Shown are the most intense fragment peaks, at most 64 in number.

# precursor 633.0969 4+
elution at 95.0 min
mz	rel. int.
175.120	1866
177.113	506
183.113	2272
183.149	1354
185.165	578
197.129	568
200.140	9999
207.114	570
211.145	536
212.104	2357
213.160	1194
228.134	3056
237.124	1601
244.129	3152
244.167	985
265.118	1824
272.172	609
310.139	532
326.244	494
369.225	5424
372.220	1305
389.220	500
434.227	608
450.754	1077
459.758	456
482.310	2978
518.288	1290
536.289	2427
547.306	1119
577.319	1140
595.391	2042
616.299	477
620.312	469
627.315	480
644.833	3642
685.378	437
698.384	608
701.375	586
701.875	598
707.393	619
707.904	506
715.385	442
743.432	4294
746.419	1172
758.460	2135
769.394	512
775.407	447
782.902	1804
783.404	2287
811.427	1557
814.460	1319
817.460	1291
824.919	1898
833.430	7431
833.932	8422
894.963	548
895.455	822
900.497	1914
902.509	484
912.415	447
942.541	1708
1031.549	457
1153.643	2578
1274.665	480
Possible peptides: {"FSTSGLSISGLNPLPNPSYLLPPR selected as M+2": "85%"}
Elemental formula: C116H183N29O34 | Theoretical neutral mass: 2526.3482 Da | Matched intensity: 20% | Source protein: Alpha-internexin (INA, Q16352) | Residues: 407-430 | Observed mass: 2528.358 Da (M+2 peak) | Order not shown by the fragments: F1-L14, P15-N16, P17-S18
Annotated peaks: {"175.120": "y1", "207.114": "a2", "272.172": "y2", "369.225": "y3", "482.310": "y4", "577.319": "y10^2", "595.391": "y5", "758.460": "y6", "775.407": "b8-H2O", "942.541": "y8", "1153.643": "y10"}

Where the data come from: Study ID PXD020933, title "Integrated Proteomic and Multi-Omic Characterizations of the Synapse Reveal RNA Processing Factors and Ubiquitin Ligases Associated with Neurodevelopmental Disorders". Species in the dataset: Homo sapiens and Mus musculus. Recorded for this sample: strain: hiPSC-derived induced neurons; material: induced neurons; time: 3 weeks; extract: postsynaptic density fraction. Peptides were produced with trypsin as the protease. Spectra from Q Exactive, fragmentation method HCD.